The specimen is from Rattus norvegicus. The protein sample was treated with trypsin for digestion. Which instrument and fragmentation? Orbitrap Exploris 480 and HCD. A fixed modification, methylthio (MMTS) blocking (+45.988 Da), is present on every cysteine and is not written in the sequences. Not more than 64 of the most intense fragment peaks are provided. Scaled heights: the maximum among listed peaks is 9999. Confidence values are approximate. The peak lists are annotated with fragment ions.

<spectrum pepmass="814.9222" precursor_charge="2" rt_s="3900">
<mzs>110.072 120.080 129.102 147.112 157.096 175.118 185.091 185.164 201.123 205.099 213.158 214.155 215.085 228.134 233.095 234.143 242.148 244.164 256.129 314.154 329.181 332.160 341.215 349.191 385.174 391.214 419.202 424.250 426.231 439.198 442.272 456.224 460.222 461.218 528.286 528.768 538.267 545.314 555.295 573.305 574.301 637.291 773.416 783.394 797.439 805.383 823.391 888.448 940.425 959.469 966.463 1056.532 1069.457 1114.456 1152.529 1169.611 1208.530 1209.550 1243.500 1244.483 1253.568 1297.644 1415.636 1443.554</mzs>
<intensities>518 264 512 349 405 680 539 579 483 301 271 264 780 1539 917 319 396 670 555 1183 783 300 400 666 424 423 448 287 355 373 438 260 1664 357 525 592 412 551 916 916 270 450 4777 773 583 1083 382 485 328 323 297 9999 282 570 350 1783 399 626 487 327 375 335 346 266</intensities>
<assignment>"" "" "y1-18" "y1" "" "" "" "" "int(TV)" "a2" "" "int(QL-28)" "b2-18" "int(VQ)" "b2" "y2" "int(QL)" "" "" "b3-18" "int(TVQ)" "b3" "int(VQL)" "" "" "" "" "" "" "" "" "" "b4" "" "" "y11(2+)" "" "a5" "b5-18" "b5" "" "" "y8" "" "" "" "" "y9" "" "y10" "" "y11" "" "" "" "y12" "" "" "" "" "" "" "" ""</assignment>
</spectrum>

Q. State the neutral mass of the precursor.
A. Evaluating 2 × (m/z − 1.00728) gives 1627.830 Da.

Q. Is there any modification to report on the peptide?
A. Modifications to report: none.

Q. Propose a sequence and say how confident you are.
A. MTVQLPADPGQASVSK - 0.99

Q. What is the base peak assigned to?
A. Ion: y11. m/z: 1056.532. Corresponds to the last 11 residues (PADPGQASVSK), charge 1+.

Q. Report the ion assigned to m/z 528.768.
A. At m/z 528.768 the ion is y11(2+), which denotes the last 11 residues (PADPGQASVSK), charge 2+.

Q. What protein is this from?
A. Poly [ADP-ribose] polymerase (Parp14, F1LZ05), residues 85 to 100 (other genes whose proteins hold it: 1).